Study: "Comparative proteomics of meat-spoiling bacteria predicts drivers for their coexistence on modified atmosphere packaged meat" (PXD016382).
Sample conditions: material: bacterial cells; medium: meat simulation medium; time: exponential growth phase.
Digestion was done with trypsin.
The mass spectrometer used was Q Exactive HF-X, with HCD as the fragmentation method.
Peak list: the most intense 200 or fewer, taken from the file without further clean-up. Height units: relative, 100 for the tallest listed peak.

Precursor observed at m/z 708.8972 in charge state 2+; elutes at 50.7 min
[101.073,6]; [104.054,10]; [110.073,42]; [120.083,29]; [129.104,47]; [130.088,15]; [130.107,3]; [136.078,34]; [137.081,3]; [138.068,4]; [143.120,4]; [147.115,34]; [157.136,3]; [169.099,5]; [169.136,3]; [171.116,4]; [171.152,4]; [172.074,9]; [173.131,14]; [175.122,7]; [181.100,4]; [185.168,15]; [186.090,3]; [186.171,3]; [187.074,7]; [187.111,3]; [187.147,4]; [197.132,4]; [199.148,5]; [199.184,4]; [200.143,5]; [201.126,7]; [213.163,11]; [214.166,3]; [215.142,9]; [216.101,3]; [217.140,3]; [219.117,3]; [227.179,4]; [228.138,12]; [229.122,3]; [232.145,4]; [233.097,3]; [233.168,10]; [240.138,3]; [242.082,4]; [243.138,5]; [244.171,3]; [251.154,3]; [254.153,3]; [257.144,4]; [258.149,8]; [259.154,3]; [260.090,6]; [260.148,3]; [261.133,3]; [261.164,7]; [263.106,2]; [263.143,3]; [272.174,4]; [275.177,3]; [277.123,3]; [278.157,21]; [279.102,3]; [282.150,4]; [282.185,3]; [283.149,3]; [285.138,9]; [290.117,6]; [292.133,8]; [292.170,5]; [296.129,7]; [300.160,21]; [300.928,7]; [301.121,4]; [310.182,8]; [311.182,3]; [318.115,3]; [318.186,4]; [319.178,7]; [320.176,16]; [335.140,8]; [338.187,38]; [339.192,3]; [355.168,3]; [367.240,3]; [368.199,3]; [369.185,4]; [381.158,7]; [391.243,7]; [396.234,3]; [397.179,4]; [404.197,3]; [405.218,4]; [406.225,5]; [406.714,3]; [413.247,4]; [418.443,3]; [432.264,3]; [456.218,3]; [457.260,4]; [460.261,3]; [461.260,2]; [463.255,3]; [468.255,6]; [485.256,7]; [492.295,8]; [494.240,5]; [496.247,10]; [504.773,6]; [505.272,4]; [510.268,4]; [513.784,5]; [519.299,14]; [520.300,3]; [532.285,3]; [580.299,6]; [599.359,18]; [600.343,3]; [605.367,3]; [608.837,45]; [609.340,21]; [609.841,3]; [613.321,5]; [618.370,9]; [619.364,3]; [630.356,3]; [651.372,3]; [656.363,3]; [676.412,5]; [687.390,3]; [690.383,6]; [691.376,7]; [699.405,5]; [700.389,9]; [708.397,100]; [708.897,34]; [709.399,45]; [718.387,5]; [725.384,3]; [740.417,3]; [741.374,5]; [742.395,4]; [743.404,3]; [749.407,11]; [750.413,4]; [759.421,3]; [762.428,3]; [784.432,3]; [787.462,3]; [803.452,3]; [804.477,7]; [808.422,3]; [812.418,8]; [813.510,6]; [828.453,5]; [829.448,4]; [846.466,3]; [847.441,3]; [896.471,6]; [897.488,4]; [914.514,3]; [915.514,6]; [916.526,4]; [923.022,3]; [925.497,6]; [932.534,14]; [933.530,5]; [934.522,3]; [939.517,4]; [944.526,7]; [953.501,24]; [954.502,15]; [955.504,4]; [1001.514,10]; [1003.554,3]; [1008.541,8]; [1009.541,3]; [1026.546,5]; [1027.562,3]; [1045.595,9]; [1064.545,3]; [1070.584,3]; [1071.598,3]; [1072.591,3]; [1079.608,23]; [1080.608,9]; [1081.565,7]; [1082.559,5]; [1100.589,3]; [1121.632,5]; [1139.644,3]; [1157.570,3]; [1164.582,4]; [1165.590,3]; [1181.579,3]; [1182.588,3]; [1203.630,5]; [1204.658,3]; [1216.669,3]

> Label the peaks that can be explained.
147.12 y1, 278.16 y2, 391.24 y3, 492.30 y4, 676.41 y6, 804.48 y7, 932.53 y8, 1079.61 y9, 1216.67 y10, 608.84 y10++, 201.13 b2, 338.19 b3, 485.26 b4, 613.32 b5, 741.37 b6, 812.42 b7, 406.71 b7++, 925.50 b8, 463.26 b8++, 1026.55 b9, 513.78 b9++, 1139.64 b10, 129.10 y1-H2O, 130.09 y1-NH3, 260.15 y2-H2O, 261.13 y2-NH3, 914.51 y8-H2O, 915.51 y8-NH3, 320.18 b3-H2O, 1008.54 b9-H2O, 504.77 b9-H2O++, 1121.63 b10-H2O, 173.13 a2, 457.26 a4, 700.39 precursor-NH3++, 708.90 precursor++, 187.15 int(LT-CO), 197.13 int(LT-H2O), 215.14 int(LT), 251.15 int(LH), 257.14 int(HF-CO), 285.14 int(HF), 404.20 int(FQQ), 101.07 imm Q, 104.05 imm M, 110.07 imm H, 120.08 imm F, 130.11 y1-H2O isotope, 339.19 b3 isotope, 505.27 b9-H2O++ isotope, 609.34 y10++ isotope, 609.84 y10++ 2nd isotope, 709.40 precursor++ isotope, 933.53 y8 isotope, 1009.54 b9-H2O isotope, 1080.61 y9 isotope

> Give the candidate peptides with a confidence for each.
  SLHFQQALTLMK	0.99

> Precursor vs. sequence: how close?
A theoretical m/z of 708.8870 puts the error at +14.3 ppm.

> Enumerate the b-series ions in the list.
b2, b3, b4, b5, b6, b7, b8, b9 and b10.

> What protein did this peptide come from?
Gfo/Idh/MocA family oxidoreductase (MX635_03795, A0AAW8R760, Carnobacterium divergens), residues 74 to 85; the same sequence is also encoded elsewhere (other genes: 1).

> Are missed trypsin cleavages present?
No, none.